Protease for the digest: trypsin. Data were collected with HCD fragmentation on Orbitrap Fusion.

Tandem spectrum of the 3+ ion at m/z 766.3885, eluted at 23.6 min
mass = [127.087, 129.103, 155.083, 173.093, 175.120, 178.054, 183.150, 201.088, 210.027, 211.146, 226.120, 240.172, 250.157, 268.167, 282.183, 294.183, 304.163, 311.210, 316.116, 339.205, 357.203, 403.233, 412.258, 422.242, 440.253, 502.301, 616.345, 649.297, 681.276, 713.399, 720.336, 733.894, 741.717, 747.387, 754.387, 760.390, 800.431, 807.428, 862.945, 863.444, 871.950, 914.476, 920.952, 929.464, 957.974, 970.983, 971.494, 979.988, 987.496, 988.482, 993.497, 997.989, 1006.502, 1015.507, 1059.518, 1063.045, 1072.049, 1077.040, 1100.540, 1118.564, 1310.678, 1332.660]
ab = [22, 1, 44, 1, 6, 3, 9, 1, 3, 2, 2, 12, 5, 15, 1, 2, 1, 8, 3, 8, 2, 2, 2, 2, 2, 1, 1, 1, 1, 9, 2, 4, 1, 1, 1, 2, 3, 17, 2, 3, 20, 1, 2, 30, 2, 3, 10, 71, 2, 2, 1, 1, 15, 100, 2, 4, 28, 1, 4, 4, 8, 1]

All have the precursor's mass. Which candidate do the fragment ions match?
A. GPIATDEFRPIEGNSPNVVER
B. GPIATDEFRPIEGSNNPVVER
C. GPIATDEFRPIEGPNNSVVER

The answer is A. Match counts for b and y ions: 24 for A, 22 for B and 20 for C.

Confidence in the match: confident
Fragment annotation: 175.120 y1, 304.163 y2, 403.233 y3, 502.301 y4, 616.345 y5, 713.399 y6, 357.203 y6^2, 800.431 y7, 914.476 y8, 971.494 y9, 1100.540 y10, 1310.678 y12, 733.894 y13^2, 807.428 y14^2, 871.950 y15^2, 929.464 y16^2, 979.988 y17^2, 1015.507 y18^2, 1072.049 y19^2, 747.387 y20^3, 155.083 b2, 268.167 b3, 339.205 b4, 440.253 b5, 987.496 b9, 862.945 y15-H2O^2, 863.444 y15-NH3^2, 920.952 y16-NH3^2, 970.983 y17-H2O^2, 1006.502 y18-H2O^2, 1063.045 y19-H2O^2, 250.157 b3-H2O, 422.242 b5-H2O, 127.087 a2, 240.172 a3, 311.210 a4, 412.258 a5, 760.390 precursor-H2O^3, 173.093 int AT, 183.150 int PI-CO, 211.146 int PI, 282.183 int PIA